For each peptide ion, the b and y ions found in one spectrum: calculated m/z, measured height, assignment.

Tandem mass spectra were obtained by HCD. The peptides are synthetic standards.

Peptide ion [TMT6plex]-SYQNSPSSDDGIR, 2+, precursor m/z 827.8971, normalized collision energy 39
productMz=175.119, relInt=27, annotation=y1
productMz=288.203, relInt=2, annotation=y2
productMz=317.202, relInt=22, annotation=b1
productMz=345.224, relInt=100, annotation=y3
productMz=460.251, relInt=34, annotation=y4
productMz=480.266, relInt=15, annotation=b2
productMz=575.278, relInt=2, annotation=y5
productMz=608.324, relInt=16, annotation=b3
productMz=662.310, relInt=2, annotation=y6
productMz=722.367, relInt=18, annotation=b4
productMz=749.342, relInt=2, annotation=y7
productMz=809.399, relInt=21, annotation=b5
productMz=846.395, relInt=13, annotation=y8
productMz=933.427, relInt=6, annotation=y9
productMz=993.484, relInt=2, annotation=b7
productMz=1047.470, relInt=6, annotation=y10
productMz=1175.529, relInt=3, annotation=y11
productMz=1195.543, relInt=6, annotation=b9
productMz=1310.570, relInt=7, annotation=b10
productMz=1338.592, relInt=3, annotation=y12
productMz=1367.591, relInt=3, annotation=b11
productMz=1480.675, relInt=2, annotation=b12

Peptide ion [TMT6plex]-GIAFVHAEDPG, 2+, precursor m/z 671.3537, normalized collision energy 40
productMz=173.092, relInt=32, annotation=y2
productMz=287.192, relInt=5, annotation=b1
productMz=288.119, relInt=5, annotation=y3
productMz=400.276, relInt=14, annotation=b2
productMz=427.758, relInt=28, annotation=b6++
productMz=463.276, relInt=7, annotation=b7++
productMz=471.313, relInt=38, annotation=b3
productMz=527.798, relInt=4, annotation=b8++
productMz=585.311, relInt=6, annotation=b9++
productMz=618.381, relInt=100, annotation=b4
productMz=625.258, relInt=2, annotation=y6
productMz=717.450, relInt=91, annotation=b5
productMz=854.509, relInt=3, annotation=b6

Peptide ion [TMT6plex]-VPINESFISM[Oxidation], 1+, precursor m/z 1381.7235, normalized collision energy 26
productMz=253.085, relInt=2, annotation=y2
productMz=329.239, relInt=38, annotation=b1
productMz=366.169, relInt=1, annotation=y3
productMz=426.291, relInt=2, annotation=b2
productMz=513.238, relInt=2, annotation=y4
productMz=539.375, relInt=15, annotation=b3
productMz=600.270, relInt=1, annotation=y5
productMz=653.418, relInt=12, annotation=b4
productMz=729.312, relInt=1, annotation=y6
productMz=782.461, relInt=32, annotation=b5
productMz=843.355, relInt=3, annotation=y7
productMz=869.493, relInt=24, annotation=b6
productMz=1016.561, relInt=58, annotation=b7
productMz=1053.492, relInt=69, annotation=y9
productMz=1129.646, relInt=100, annotation=b8
productMz=1216.677, relInt=41, annotation=b9

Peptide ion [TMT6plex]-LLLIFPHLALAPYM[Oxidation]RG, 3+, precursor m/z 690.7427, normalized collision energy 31
productMz=232.140, relInt=2, annotation=y2
productMz=343.254, relInt=6, annotation=b1
productMz=456.338, relInt=9, annotation=b2
productMz=532.347, relInt=100, annotation=b7++
productMz=569.422, relInt=28, annotation=b3
productMz=572.800, relInt=5, annotation=y10++
productMz=588.889, relInt=48, annotation=b8++
productMz=621.327, relInt=13, annotation=y11++
productMz=624.408, relInt=71, annotation=b9++
productMz=639.292, relInt=41, annotation=y5
productMz=680.950, relInt=27, annotation=b10++
productMz=682.506, relInt=72, annotation=b4
productMz=710.329, relInt=30, annotation=y6
productMz=716.468, relInt=15, annotation=b11++
productMz=823.413, relInt=26, annotation=y7
productMz=829.575, relInt=98, annotation=b5
productMz=894.450, relInt=51, annotation=y8
productMz=926.628, relInt=2, annotation=b6
productMz=1007.534, relInt=23, annotation=y9
productMz=1144.593, relInt=4, annotation=y10
productMz=1241.646, relInt=4, annotation=y11

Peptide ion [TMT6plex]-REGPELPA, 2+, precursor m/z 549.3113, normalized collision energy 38
productMz=187.108, relInt=96, annotation=y2
productMz=300.192, relInt=4, annotation=y3
productMz=335.198, relInt=6, annotation=b4++
productMz=386.271, relInt=3, annotation=b1
productMz=399.719, relInt=100, annotation=b5++
productMz=456.261, relInt=23, annotation=b6++
productMz=504.787, relInt=10, annotation=b7++
productMz=515.314, relInt=2, annotation=b2
productMz=572.335, relInt=1, annotation=b3
productMz=669.388, relInt=1, annotation=b4
productMz=798.431, relInt=29, annotation=b5
productMz=911.515, relInt=9, annotation=b6

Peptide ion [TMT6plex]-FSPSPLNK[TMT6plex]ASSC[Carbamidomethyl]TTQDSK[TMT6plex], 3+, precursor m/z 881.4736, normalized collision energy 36
productMz=376.276, relInt=66, annotation=y1
productMz=377.239, relInt=58, annotation=b1
productMz=463.308, relInt=100, annotation=y2
productMz=464.271, relInt=53, annotation=b2
productMz=578.335, relInt=22, annotation=y3
productMz=648.355, relInt=20, annotation=b4
productMz=665.400, relInt=25, annotation=b8++
productMz=700.919, relInt=22, annotation=b9++
productMz=706.393, relInt=15, annotation=y4
productMz=744.435, relInt=13, annotation=b10++
productMz=787.951, relInt=11, annotation=b11++
productMz=807.441, relInt=23, annotation=y5
productMz=835.943, relInt=11, annotation=y11++
productMz=858.492, relInt=9, annotation=b6
productMz=892.964, relInt=9, annotation=y12++
productMz=908.489, relInt=16, annotation=y6
productMz=918.490, relInt=12, annotation=b13++
productMz=969.014, relInt=9, annotation=b14++
productMz=972.535, relInt=10, annotation=b7
productMz=998.033, relInt=26, annotation=y14++
productMz=1033.043, relInt=11, annotation=b15++
productMz=1041.549, relInt=13, annotation=y15++
productMz=1068.519, relInt=14, annotation=y7
productMz=1090.075, relInt=51, annotation=y16++
productMz=1090.557, relInt=86, annotation=b16++
productMz=1133.591, relInt=40, annotation=y17++
productMz=1134.073, relInt=39, annotation=b17++
productMz=1155.551, relInt=21, annotation=y8
productMz=1313.620, relInt=21, annotation=y10